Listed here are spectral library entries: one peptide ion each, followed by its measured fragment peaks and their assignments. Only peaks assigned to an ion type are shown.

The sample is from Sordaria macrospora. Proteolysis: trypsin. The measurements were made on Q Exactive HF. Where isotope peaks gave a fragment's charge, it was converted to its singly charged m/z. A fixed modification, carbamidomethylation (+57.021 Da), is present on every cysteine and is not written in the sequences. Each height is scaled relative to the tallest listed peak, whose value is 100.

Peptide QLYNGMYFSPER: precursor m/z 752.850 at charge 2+
120.081 21 = imm(F)
136.076 47 = imm(Y)
175.119 100 = y1
214.155 34 = a2
224.140 17 = b2-H2O
304.162 24 = y2
488.247 21 = y4
559.251 31 = b5-NH3
635.317 25 = y5
798.380 35 = y6
986.441 22 = y8
1100.480 37 = y9
1263.548 51 = y10
Estimated confidence: very high

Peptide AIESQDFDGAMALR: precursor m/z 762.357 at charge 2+
157.134 84 = a2
175.120 34 = y1
185.129 62 = b2
618.341 75 = y6
733.370 62 = y7
880.437 63 = y8
995.469 100 = y9
1210.553 82 = y11
1339.599 45 = y12
Estimated confidence: very high

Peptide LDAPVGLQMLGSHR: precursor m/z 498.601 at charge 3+
104.054 13 = imm(M)
110.072 11 = imm(H)
141.103 12 = int. AP-CO
169.098 16 = int. AP
169.134 49 = int. PV-CO
175.119 36 = y1
197.129 20 = int. PV
201.124 42 = a2
229.119 80 = b2
254.150 32 = int. PVG
284.123 8 = int. DAP
299.173 8 = int. GLQ
300.155 11 = b3
312.179 7 = y2
367.235 8 = int. PVGL
399.212 12 = y3
405.706 8 = y7-H2O^2+
406.203 10 = y7-NH3^2+
456.233 86 = y4
495.295 14 = int. PVGLQ
569.316 52 = y5
626.330 9 = int. PVGLQM
700.359 60 = y6
811.389 12 = y7-NH3
828.417 52 = y7
941.496 15 = y8
998.521 100 = y9
1097.593 27 = y10
1194.643 60 = y11
1265.673 11 = y12
Estimated confidence: very high